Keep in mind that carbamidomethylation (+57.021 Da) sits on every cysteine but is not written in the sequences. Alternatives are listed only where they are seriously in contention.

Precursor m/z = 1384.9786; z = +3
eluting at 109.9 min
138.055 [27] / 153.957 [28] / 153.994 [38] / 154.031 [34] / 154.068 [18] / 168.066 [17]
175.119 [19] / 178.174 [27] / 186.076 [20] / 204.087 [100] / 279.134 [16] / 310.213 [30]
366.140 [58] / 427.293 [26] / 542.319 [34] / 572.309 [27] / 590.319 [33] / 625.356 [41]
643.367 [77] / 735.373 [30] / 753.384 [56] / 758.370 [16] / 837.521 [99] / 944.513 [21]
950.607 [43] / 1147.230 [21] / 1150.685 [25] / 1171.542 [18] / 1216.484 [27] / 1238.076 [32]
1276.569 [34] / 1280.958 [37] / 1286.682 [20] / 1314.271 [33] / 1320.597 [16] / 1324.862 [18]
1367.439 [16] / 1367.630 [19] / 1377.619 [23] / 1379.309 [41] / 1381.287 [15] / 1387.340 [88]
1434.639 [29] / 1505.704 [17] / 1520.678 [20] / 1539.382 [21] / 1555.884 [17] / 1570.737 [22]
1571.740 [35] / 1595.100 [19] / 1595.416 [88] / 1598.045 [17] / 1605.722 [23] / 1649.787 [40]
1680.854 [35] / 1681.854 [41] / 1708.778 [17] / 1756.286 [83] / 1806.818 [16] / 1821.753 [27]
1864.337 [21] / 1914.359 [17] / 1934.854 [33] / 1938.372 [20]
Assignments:
175.119 → y1
310.213 → b3-H2O
427.293 → b4
542.319 → b5
625.356 → b6-H2O
643.367 → b6
944.513 → b9
1379.309 → p-NH3^3+
Potential peptides:
1) LTIVDTPGFGDAVNNSECWKPITDYVDQQFEQYFR (0.60)
Precursor neutral mass: 4151.914 Da

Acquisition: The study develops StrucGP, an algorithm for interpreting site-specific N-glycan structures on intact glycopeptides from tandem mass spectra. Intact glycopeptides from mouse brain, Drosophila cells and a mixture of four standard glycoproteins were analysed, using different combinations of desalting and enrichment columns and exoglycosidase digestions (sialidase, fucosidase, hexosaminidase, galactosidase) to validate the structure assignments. Protease for the digest: trypsin. Tandem mass spectra were obtained on Orbitrap Fusion Lumos by means of HCD fragmentation.